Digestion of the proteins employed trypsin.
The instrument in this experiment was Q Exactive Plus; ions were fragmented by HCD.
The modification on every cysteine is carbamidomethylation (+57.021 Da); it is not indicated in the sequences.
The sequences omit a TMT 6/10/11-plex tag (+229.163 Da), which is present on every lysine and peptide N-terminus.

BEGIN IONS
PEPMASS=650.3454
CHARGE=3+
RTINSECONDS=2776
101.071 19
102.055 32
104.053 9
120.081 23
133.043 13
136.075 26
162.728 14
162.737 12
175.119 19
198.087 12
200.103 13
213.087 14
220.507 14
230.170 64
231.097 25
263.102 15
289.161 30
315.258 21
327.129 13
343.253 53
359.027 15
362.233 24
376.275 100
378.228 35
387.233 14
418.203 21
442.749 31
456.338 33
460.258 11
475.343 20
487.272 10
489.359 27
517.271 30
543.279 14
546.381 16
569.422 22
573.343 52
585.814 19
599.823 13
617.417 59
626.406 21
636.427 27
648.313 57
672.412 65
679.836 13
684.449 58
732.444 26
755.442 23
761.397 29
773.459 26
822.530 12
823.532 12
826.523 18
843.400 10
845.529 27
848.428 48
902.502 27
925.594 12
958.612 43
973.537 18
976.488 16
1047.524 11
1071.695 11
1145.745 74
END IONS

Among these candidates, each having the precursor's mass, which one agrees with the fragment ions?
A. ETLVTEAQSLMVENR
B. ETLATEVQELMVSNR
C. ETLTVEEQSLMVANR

A, peptide ETLVTEAQSLMVENR.

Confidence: very strong, 99%
What each peak is: 672.412: b4; 230.170: intact tag; 648.313: y5; 573.343: b3; 848.428: y7; 102.055: imm E; 517.271: y4; 289.161: y2; 761.397: y6; 902.502: b6; 773.459: b5; 755.442: b5-H2O; 418.203: y3; 175.119: y1; 101.071: imm Q; 973.537: b7; 976.488: y8; 679.836: y12-H2O²⁺; 460.258: b2; 1047.524: y9; 104.053: imm M